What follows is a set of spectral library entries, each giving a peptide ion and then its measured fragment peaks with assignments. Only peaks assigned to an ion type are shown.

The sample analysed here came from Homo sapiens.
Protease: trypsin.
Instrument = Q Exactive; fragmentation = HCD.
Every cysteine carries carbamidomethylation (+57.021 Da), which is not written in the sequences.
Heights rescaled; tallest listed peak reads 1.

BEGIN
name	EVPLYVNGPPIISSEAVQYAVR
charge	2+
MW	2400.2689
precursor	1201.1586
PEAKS
175.121|0.178 (y1) / 201.126|0.150 (a2) / 211.147|0.338 (int(PL)) / 229.121|0.136 (b2) / 421.252|0.102 (b4-18) / 473.279|0.218 (int(VPLY))
584.314|0.156 (b5-18) / 587.323|0.188 (int(PLYVN)) / 636.351|0.202 (y5) / 701.384|0.147 (b6) / 765.431|0.503 (y14^2) / 806.462|0.126 (y7)
854.449|0.102 (b8-18) / 855.426|0.098 (b8-17) / 872.446|0.103 (b8) / 935.492|0.123 (y8) / 1022.529|0.124 (y9) / 1078.573|0.178 (y20-17^2)
1087.089|0.151 (y20^2) / 1109.563|0.546 (y10) / 1222.648|0.383 (y11) / 1432.784|0.234 (y13) / 1529.815|1.000 (y14) / 1586.841|0.835 (y15)
1683.879|0.143 (y16-17) / 1700.866|0.755 (y16) / 1799.930|0.303 (y17)
END
Confidence in the match: 99%